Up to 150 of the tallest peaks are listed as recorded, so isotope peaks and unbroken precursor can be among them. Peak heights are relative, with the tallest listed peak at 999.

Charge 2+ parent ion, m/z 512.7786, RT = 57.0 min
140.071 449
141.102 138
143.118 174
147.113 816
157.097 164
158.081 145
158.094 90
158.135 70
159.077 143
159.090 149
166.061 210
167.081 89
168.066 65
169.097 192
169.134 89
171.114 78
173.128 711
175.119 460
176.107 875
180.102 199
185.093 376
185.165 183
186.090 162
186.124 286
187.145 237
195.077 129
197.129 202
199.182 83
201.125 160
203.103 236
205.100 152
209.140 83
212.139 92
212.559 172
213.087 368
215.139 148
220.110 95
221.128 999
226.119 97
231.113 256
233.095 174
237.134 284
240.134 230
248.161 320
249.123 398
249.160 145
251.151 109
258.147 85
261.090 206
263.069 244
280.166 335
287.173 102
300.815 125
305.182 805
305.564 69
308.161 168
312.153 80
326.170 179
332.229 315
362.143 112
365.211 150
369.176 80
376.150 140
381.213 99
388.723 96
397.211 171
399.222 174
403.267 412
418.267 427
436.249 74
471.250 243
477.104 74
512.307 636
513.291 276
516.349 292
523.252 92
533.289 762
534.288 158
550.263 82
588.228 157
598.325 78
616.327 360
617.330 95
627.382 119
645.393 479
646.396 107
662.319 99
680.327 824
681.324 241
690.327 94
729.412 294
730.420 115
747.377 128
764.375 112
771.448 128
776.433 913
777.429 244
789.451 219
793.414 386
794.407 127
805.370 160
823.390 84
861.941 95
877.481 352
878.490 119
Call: FTMELAK(cam)K
Certainty: strong
Modifications: carbamidomethylation on K7
Molecular formula: C46H77N11O13S
Calculated monoisotopic mass: 1023.5423 Da
Cleavages seen: 7 of 7
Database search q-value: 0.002
Protein's organism: Rattus norvegicus
Observed mass: 1023.543 Da
Order not shown by the fragments: none
Peak assignments: a2+ (221.128), y6+ (776.433), y1+ (147.113), y5+ (645.393), y3+ (403.267), b2+ (249.123), y7+ (877.481), y2+ (332.229), y4+ (516.349), b2-H2O+ (231.113), y5-H2O+ (627.382), y7+ 13C (878.490), y5+ 13C (646.396), y6++ (388.723)

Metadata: The material is from Rattus norvegicus. Sample conditions: strain: Sprague-Dawley; material: liver; treatment: none (standard diet alone); dose: 0 mg/kg body weight; medium: standard diet; time: 12 weeks. The digest was prepared with trypsin. Fragmentation was carried out by HCD, with Q Exactive as the instrument.